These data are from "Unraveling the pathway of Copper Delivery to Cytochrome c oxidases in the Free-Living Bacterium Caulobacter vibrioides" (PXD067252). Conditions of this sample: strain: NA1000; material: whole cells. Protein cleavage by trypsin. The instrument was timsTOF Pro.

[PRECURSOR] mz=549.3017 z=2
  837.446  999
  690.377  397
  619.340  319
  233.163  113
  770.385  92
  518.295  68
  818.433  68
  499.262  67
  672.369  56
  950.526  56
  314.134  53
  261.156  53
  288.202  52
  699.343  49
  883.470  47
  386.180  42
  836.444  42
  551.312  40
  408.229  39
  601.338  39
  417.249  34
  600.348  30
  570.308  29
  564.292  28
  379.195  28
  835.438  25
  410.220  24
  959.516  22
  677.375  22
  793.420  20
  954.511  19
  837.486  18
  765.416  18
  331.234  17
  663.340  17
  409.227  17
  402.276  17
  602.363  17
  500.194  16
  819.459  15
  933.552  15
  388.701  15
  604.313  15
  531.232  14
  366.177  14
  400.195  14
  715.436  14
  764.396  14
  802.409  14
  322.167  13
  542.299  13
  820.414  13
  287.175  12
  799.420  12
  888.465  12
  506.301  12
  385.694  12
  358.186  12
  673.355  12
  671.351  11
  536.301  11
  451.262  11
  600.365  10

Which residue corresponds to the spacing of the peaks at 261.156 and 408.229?
Observed difference: 147.073. Matching residue: phenylalanine (F). Residue mass: 147.068.

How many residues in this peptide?
The peptide is 9 residues long.

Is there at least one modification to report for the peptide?
No, nothing to report.

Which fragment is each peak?
y2 +IR at 288.202 | y3 +E at 417.249 | y4 +T at 518.295 | y5 +T at 619.340 | y6 +A at 690.377 | y7 +F at 837.446 | y8 +I at 950.526 | b2 +FI at 261.156 | b3 +F at 408.229 | y5-H2O at 601.338 | y6-H2O at 672.369 | y6-NH3 at 673.355 | y7-NH3 at 820.414 | y7-H2O 2+ at 410.220 | b6-H2O at 663.340 | a2 at 233.163

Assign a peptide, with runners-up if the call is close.
FIFATTEIR (confident)

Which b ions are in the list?
b2 and b3.

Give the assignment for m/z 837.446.
The ion at m/z 837.446 is y7, corresponding to the last 7 residues (FATTEIR), charge 1+.